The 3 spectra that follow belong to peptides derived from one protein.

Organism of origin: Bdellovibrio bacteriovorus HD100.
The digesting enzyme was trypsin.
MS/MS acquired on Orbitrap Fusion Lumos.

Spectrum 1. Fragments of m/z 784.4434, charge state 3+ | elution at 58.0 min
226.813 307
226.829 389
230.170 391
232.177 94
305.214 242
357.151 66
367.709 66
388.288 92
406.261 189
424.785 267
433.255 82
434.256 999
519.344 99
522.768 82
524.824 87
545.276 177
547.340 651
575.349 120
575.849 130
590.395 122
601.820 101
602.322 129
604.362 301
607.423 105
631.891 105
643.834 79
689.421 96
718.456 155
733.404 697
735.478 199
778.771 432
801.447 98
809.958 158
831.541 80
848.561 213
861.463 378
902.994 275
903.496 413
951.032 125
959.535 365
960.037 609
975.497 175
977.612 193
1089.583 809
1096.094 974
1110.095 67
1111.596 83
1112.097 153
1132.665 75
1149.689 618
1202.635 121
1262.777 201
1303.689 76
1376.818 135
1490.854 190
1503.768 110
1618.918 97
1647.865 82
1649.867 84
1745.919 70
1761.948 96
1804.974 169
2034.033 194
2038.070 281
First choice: [+304.2071]-EIGEQNNLTAEIQK[+304.2071]R [99%]
Peaks accounted for: 607.423 is y2; 735.478 is y3; 848.561 is y4; 424.785 is y4^2+; 977.612 is y5; 524.824 is y6^2+; 1149.689 is y7; 575.349 is y7^2+; 1262.777 is y8; 631.891 is y8^2+; 1376.818 is y9; 1490.854 is y10; 1618.918 is y11; 809.958 is y11^2+; 1804.974 is y13; 902.994 is y13^2+; 959.535 is y14^2+; 434.256 is b1; 547.340 is b2; 604.362 is b3; 733.404 is b4; 861.463 is b5; 975.497 is b6; 1202.635 is b8; 1303.689 is b9; 1503.768 is b11; 590.395 is y2-NH3; 718.456 is y3-NH3; 831.541 is y4-NH3; 1132.665 is y7-NH3; 801.447 is y11-NH3^2+; 951.032 is y14-NH3^2+; 406.261 is a1; 519.344 is a2; 778.771 is precursor-NH3^3+; 357.151 is int(QNN); 305.214 is intact tag; 575.849 is y7^2+ 13C; 903.496 is y13^2+ 13C; 960.037 is y14^2+ 13C

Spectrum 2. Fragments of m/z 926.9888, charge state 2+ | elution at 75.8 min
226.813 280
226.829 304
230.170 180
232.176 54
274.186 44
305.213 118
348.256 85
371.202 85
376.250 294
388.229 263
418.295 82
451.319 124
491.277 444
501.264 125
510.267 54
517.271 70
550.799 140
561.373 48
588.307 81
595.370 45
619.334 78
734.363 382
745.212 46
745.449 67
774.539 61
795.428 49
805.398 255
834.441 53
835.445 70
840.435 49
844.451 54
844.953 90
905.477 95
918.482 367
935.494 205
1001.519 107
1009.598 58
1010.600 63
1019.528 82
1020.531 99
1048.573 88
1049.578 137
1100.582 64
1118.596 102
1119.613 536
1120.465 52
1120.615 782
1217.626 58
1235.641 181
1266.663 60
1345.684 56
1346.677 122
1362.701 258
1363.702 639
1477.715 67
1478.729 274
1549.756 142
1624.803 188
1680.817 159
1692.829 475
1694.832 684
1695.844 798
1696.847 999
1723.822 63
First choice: [+304.2071]-ADQDAITVFAENVR [99%]
Peaks accounted for: 274.186 is y2; 388.229 is y3; 517.271 is y4; 588.307 is y5; 834.441 is y7; 935.494 is y8; 1048.573 is y9; 1119.613 is y10; 1362.701 is y12; 1477.715 is y13; 376.250 is b1; 491.277 is b2; 619.334 is b3; 734.363 is b4; 805.398 is b5; 918.482 is b6; 1019.528 is b7; 1118.596 is b8; 371.202 is y3-NH3; 1001.519 is b7-H2O; 1100.582 is b8-H2O; 348.256 is a1; 305.213 is intact tag; 1020.531 is b7 13C

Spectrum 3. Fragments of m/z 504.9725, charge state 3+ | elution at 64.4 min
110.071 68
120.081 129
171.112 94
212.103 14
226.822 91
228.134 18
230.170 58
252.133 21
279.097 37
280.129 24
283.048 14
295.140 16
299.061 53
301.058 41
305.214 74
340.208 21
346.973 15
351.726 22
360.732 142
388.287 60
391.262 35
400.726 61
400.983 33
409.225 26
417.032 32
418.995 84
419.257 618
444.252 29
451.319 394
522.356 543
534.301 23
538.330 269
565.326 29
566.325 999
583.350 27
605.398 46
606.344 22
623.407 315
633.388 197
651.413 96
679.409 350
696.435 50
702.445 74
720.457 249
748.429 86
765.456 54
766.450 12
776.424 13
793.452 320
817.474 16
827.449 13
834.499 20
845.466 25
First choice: [+304.2071]-NFLNPTAK[+304.2071] [99%]
Peaks accounted for: 451.319 is y1; 522.356 is y2; 623.407 is y3; 720.457 is y4; 360.732 is y4^2+; 834.499 is y5; 419.257 is b1; 566.325 is b2; 679.409 is b3; 793.452 is b4; 605.398 is y3-H2O; 702.445 is y4-H2O; 351.726 is y4-H2O^2+; 817.474 is y5-NH3; 776.424 is b4-NH3; 391.262 is a1; 538.330 is a2; 651.413 is a3; 765.456 is a4; 212.103 is int(NP); 228.134 is int(LN); 120.081 is immonium F; 305.214 is intact tag

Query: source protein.
S1 motif domain-containing protein (Bd0954, Q6MPA5).

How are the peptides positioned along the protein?
EIGEQNNLTAEIQKR (76-90), NFLNPTAK (150-157), ADQDAITVFAENVR (303-316).

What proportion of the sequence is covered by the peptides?
Coverage: 37 of 780 residues, 5%.